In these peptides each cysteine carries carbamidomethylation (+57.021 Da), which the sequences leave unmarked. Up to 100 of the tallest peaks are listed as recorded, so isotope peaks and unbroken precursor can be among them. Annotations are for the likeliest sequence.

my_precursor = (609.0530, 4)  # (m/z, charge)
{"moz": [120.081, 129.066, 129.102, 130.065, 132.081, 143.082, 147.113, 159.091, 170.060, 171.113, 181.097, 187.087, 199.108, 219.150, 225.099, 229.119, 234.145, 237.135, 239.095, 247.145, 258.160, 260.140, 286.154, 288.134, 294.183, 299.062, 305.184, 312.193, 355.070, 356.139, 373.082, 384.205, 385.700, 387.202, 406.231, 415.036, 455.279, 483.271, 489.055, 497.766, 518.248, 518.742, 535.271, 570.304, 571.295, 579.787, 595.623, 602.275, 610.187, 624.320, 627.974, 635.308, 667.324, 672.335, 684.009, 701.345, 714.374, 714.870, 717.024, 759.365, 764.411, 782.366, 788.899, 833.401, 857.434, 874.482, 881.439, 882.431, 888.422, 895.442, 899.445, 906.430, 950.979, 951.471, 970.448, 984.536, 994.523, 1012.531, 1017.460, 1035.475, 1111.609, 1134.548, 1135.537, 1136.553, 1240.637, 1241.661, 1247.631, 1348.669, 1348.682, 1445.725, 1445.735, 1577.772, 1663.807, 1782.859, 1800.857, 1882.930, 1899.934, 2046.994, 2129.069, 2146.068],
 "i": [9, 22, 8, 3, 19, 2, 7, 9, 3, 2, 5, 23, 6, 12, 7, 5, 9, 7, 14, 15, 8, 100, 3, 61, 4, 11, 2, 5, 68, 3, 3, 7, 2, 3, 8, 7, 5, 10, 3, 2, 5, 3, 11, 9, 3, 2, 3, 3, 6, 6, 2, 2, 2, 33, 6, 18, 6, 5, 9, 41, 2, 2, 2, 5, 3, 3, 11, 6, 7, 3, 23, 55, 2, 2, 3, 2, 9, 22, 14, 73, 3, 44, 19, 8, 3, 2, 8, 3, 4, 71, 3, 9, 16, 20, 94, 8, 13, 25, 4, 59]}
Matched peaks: 147.113 [y1 +K], 234.145 [y2 +S], 305.184 [y3 +A], 406.231 [y4 +T], 535.271 [y5 +E], 672.335 [y6 +H], 759.365 [y7 +S], 906.430 [y8 +F], 1035.475 [y9 +E], 518.248 [y9(2+)], 1134.548 [y10 +V], 1247.631 [y11 +I], 624.320 [y11(2+)], 1348.669 [y12 +T], 1445.725 [y13 +P], 788.899 [y14(2+) +M], 1663.807 [y15 +S], 1800.857 [y16 +H], 1899.934 [y17 +V], 2046.994 [y18 +F], 2146.068 [y19 +V], 288.134 [b2 +TW], 387.202 [b3 +V], 385.700 [b6(2+) +FVH], 857.434 [b7 +S], 881.439 [b15(2+)], 129.102 [y1-H2O], 888.422 [y8-H2O], 1017.460 [y9-H2O], 714.374 [y13-H2O(2+)], 1782.859 [y16-H2O], 1882.930 [y17-NH3], 2129.069 [y19-NH3], 970.448 [b8-H2O], 260.140 [a2], 171.113 [internal PT-CO], 181.097 [internal PT-H2O], 199.108 [internal PT], 219.150 [internal VF-CO], 225.099 [internal HS], 229.119 [internal VE], 237.135 [internal VH], 247.145 [internal VF], 258.160 [internal WV-CO], 286.154 [internal WV], 294.183 [internal PTI-H2O], 312.193 [internal PTI], 356.139 [internal HSM], 384.205 [internal FVH], 483.271 [internal VFVH], 120.081 [imm. F], 159.091 [imm. W], 714.870 [y13-H2O(2+) iso1]
First choice: TWVFVHSMPTIVEFSHETASK [0.99]
Calculated monoisotopic mass: 2432.1835 Da; Matched intensity: 71%; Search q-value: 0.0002; Protein: Protein disulfide-isomerase (LOC113501048, A0A7E5WAY7); Neutral mass: 2432.183 Da; Order taken from the database: T1-W2

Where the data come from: Species listed for the study: Spodoptera frugiperda and Trichoplusia ni. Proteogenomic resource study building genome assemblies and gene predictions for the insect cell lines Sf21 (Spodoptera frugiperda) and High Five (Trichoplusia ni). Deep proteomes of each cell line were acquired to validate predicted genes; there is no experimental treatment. Protease: trypsin. Multiply charged fragments may be listed at their singly charged m/z, since the data were charge-deconvoluted.